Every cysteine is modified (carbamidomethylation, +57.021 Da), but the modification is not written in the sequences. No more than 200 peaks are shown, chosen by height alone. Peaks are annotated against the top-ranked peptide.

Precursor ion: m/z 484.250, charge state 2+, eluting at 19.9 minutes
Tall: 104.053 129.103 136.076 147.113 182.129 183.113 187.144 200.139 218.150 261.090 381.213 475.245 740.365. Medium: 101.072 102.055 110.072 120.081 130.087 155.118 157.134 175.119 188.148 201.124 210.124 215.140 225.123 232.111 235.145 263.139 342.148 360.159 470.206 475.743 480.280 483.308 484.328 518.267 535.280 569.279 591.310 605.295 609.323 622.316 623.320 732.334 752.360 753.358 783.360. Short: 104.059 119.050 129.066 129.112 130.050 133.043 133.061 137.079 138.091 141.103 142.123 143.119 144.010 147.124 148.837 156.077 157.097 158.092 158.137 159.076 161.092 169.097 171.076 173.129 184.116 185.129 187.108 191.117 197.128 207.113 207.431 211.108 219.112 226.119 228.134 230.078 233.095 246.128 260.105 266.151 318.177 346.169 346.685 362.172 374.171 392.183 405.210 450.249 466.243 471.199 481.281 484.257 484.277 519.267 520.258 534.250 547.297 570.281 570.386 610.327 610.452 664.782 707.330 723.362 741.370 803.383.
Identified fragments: imm(M) (104.05); imm(Y) (136.08); y2 (218.15); a2 (200.14); y1 (147.11); y1-H2O (129.10); y3 (381.21); y6 (740.37); internal ME (261.09); prec-H2O++ (475.25); y5 (609.32); y1-NH3 (130.09); y4 (480.28); b2-H2O (210.12); b4-H2O (470.21); b5-H2O (569.28); a1 (101.07); internal VME (360.16); internal VY-CO (235.15); y2-NH3 (201.12); prec-H2O++ iso1 (475.74); y5-H2O (591.31); b6-H2O (732.33); b3-NH3 (342.15); imm(E) (102.06); internal VY (263.14); b2-NH3 (211.11); y6 iso1 (741.37); y5 iso1 (610.33); internal EVY-H2O (374.17); b7-H2O (803.38); imm(Y) iso1 (137.08); b5-H2O iso1 (570.28); internal EVY (392.18); b2 (228.13); y6-NH3++ (362.17); y4 iso1 (481.28); internal ME-CO (233.10)
Proposed peptide: QVMEVYAK (firm)
Modifications: none
Molecular formula: C43H70N10O13S
Theoretical neutral mass: 966.4845 Da
Share of listed intensity explained: 53%

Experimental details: The proteins underwent trypsin digestion. Acquisition: HCD on Q Exactive HF.